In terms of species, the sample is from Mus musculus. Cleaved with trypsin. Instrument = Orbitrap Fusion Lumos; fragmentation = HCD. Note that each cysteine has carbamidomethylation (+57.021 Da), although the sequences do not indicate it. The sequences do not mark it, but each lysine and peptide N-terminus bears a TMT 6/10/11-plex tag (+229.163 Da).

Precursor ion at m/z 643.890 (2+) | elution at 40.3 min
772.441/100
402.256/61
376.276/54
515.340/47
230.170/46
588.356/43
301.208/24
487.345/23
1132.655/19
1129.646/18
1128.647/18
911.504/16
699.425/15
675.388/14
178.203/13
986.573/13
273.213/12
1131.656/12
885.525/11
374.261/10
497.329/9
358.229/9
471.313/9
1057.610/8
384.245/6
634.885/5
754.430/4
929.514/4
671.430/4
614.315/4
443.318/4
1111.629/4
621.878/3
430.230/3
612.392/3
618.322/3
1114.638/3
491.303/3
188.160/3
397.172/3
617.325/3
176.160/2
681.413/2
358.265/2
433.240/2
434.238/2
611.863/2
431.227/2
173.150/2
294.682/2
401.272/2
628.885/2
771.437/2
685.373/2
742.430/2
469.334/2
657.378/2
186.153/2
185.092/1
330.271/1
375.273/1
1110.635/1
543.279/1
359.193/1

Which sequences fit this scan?
ATLPSPDK (0.99)

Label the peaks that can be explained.
376.276 -> y1; 491.303 -> y2; 588.356 -> y3; 675.388 -> y4; 772.441 -> y5; 885.525 -> y6; 986.573 -> y7; 301.208 -> b1; 402.256 -> b2; 515.340 -> b3; 612.392 -> b4; 699.425 -> b5; 911.504 -> b7; 358.265 -> y1-H2O; 657.378 -> y4-H2O; 754.430 -> y5-H2O; 384.245 -> b2-H2O; 497.329 -> b3-H2O; 681.413 -> b5-H2O; 273.213 -> a1; 374.261 -> a2; 487.345 -> a3; 671.430 -> a5; 634.885 -> precursor-H2O(2+); 185.092 -> PS internal; 397.172 -> PSPD internal; 230.170 -> whole tag

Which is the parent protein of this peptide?
Ubiquitin-like modifier-activating enzyme 1 (Uba1, Q02053), residues 831 to 838.

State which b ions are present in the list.
b1, b2, b3, b4, b5 and b7.

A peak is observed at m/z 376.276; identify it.
Assignment for m/z 376.276: y1, i.e. the last residue (K), charge 1+.

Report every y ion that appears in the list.
y1, y2, y3, y4, y5, y6 and y7.